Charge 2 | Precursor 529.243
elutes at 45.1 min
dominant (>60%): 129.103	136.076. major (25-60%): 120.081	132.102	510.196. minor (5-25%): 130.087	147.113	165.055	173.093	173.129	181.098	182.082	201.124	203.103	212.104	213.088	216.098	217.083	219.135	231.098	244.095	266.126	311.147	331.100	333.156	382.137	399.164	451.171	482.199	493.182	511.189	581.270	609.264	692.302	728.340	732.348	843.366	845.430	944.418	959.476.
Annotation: y1 +I (132.102) | y2 +S (219.135) | b3 +DEH (382.137) | b4 +Q (510.196) | b5 +V (609.264) | y2-18 (201.124) | b6-18 (692.302) | a2 (217.083) | a4 (482.199) | a5 (581.270)
Likeliest peptide: DEHQVTESI (confident)
Mods: none
Chemical formula: C43H68N12O19
Matched intensity: 27%
Backbone bonds with an ion: 5 of 8
Protein match: Zinc finger and BTB domain-containing protein 43 (ZBTB43, O43298)
Protein positions: 265-273
Species: Homo sapiens
Residues the ladder does not order: D1-H3, T6-E7

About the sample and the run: Organism(s): Homo sapiens. Sample details: material: lung tumor tissue; clinical group: non-small cell lung carcinoma; extract: MHC class I immunoprecipitation (W6/32), eluted peptides. Data were acquired on peptides that had not been treated with a protease. The measurements were made on orbitrap.